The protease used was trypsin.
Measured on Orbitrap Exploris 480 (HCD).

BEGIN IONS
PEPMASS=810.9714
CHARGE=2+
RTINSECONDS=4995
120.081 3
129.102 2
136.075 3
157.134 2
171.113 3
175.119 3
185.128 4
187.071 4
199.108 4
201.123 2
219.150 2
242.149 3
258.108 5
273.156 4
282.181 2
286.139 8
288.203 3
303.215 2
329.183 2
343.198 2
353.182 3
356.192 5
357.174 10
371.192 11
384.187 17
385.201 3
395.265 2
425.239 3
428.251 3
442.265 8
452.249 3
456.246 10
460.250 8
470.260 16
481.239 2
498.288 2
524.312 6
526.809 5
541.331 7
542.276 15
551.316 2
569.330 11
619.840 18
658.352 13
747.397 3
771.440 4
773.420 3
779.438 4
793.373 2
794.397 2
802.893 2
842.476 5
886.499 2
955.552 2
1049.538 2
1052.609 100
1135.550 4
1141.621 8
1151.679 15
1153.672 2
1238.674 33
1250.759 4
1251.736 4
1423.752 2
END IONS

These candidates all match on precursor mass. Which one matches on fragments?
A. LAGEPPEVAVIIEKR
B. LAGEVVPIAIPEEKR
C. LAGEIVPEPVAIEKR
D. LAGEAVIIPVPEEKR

B - LAGEVVPIAIPEEKR. Matched b and y ions per candidate: 7 for A, 15 for B, 7 for C and 7 for D.

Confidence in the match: high
What each peak is:
1052.609  y9
470.260  b5
1151.679  y10
658.352  y5
371.192  b4
569.330  b6
357.174  AGEV internal
286.139  GEV internal
442.265  a5
541.331  a6
842.476  y7
526.809  y9++
258.108  AGE internal
771.440  y6
185.128  b2
1250.759  y11
187.071  GE internal
175.119  y1
425.239  EVVP internal
452.249  b5-H2O
353.182  b4-H2O
242.149  b3
343.198  a4
157.134  a2
303.215  y2
282.181  PIA internal
551.316  b6-H2O
395.265  PIAI internal
955.552  y8